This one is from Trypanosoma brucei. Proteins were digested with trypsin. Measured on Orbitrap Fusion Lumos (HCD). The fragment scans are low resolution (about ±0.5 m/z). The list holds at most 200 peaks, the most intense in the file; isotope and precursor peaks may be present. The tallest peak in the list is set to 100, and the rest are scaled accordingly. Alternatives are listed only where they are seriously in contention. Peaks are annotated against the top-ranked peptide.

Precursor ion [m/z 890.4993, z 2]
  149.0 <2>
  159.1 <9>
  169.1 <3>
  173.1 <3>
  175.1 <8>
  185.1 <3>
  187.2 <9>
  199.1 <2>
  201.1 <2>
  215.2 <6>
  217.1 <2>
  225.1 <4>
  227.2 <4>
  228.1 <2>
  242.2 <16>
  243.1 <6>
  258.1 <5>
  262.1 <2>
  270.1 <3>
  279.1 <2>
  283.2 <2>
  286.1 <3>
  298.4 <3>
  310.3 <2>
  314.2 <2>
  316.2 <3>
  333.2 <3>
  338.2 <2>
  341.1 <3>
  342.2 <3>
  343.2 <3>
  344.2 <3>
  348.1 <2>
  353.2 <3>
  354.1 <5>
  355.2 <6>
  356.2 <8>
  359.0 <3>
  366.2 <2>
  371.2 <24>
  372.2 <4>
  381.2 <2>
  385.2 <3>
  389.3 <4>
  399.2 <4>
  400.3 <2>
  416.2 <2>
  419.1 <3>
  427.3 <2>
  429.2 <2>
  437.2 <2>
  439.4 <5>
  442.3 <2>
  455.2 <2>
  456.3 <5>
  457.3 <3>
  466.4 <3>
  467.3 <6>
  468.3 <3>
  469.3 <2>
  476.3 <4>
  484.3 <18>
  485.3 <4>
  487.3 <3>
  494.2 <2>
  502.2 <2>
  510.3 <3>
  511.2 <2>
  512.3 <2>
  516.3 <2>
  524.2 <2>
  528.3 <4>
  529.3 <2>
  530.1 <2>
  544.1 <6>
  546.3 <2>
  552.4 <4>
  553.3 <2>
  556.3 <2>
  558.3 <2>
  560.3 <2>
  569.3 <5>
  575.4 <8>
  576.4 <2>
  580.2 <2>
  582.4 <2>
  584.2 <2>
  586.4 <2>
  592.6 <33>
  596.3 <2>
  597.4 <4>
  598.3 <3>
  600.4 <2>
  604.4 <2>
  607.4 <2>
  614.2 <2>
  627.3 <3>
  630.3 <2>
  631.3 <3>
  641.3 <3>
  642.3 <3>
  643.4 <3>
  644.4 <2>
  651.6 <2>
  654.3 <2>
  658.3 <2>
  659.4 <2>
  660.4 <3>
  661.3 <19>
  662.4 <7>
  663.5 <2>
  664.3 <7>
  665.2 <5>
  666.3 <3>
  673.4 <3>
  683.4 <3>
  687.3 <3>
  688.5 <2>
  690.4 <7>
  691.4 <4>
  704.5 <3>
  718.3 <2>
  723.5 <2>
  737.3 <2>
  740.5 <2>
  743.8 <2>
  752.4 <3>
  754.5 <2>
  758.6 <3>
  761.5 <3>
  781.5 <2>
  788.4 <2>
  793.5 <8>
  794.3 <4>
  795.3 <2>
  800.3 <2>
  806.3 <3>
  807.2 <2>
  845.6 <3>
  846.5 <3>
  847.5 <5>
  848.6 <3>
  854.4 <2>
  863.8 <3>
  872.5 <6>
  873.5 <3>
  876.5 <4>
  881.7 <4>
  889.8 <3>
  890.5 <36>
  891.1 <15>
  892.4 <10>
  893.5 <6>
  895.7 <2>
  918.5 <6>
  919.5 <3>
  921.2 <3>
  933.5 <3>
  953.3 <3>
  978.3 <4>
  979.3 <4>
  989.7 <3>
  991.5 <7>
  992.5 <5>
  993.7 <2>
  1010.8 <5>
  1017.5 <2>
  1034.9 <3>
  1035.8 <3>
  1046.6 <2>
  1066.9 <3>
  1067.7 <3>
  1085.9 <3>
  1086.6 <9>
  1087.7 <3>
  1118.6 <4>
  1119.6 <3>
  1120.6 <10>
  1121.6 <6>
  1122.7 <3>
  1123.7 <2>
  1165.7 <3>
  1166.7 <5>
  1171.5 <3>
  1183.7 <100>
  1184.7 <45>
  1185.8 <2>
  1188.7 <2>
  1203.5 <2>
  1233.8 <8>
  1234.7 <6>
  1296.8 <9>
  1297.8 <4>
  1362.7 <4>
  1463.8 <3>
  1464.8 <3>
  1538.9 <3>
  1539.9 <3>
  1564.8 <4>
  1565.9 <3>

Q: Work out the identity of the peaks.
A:
m/z 1183.7: y11
m/z 1184.7: y11 13C
m/z 592.6: y11++
m/z 371.2: b3
m/z 484.3: b4
m/z 242.2: b2
m/z 1086.6: y10
m/z 1296.8: y12
m/z 575.4: y5
m/z 175.1: y1
m/z 690.4: y6
m/z 467.3: b4-NH3
m/z 456.3: a4
m/z 354.1: b3-NH3
m/z 476.3: y4
m/z 1297.8: y12 13C
m/z 372.2: b3 13C
m/z 691.4: y6 13C
m/z 597.4: b5
m/z 876.5: y8
m/z 225.1: b2-NH3
m/z 485.3: b4 13C
m/z 989.7: y9
m/z 1165.7: y11-H2O
m/z 673.4: y6-NH3
m/z 1538.9: y14
m/z 1087.7: y10 13C
m/z 353.2: b3-H2O
m/z 1539.9: y14 13C
m/z 466.4: b4-H2O
m/z 576.4: y5 13C

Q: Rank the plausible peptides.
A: LQELLPPLADDVTVTR
How sure: 0.99

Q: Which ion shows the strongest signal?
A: Identity of m/z 1183.7: y11 - the last 11 residues (PPLADDVTVTR), charge 1+.

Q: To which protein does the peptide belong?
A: RanBP2-type domain-containing protein (Tb10.406.0230, Q389R0), residues 199 to 214.

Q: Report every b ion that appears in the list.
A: b2, b3, b4 and b5.